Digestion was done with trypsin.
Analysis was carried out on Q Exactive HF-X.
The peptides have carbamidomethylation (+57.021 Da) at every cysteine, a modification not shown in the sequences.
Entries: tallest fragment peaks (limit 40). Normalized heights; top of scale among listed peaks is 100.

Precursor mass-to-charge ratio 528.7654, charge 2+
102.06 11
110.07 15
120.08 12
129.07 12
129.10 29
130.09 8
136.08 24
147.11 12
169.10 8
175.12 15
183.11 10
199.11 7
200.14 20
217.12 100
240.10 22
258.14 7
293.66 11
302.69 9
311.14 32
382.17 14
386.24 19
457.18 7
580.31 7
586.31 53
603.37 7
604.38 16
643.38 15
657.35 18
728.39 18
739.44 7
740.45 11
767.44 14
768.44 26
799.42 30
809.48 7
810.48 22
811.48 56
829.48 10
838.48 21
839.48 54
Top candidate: EQAAAPGAWR
Confidence in the match: 0.99
Modified residues: none | Chemical formula: C46H69N15O14 | Calculated mass: 1055.5148 Da | Precursor mass error: +1.3 ppm | Cleavages seen: 5 of 9 | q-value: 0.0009 | Neutral mass: 1055.516 Da
Explained peaks: 102.06 [a1+], 175.12 [y1+], 240.10 [b2-H2O+], 293.66 [y5++], 311.14 [b3-H2O+], 382.17 [b4-H2O+], 586.31 [y5+], 657.35 [y6+], 728.39 [y7+], 799.42 [y8+]